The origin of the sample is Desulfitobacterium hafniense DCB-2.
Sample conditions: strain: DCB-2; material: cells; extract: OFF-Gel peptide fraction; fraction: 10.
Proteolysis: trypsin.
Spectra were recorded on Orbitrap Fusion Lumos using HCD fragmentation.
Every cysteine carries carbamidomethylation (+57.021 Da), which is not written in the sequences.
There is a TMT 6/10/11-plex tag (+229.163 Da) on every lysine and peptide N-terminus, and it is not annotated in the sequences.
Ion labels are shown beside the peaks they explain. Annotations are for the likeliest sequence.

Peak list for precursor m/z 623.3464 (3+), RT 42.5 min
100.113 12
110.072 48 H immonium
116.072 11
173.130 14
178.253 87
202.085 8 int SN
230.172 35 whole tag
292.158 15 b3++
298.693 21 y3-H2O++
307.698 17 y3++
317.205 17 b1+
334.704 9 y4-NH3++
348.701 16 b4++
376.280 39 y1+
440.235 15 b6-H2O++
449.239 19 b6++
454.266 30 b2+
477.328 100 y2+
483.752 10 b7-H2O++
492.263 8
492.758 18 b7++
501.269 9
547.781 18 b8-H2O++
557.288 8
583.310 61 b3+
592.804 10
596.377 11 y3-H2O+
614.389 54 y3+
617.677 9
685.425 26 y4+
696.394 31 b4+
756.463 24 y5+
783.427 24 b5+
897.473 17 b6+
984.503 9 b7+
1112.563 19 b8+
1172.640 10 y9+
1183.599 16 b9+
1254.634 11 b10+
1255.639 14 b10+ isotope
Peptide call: SHEISNSQAAHTK
Probability: 99%
Molecular formula: C73[13C]8H132N22[15N]2O26; Monoisotopic mass: 1866.9954 Da; Precursor mass error: +11.8 ppm; Matched intensity: 82%; Backbone bonds with an ion: 12 of 12; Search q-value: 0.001; Protein: Methyl-accepting chemotaxis sensory transducer (Dhaf_0164, B8FZE9); Location: 245-257; Organism: Desulfitobacterium hafniense; Observed mass: 1867.017 Da; Order taken from the database: none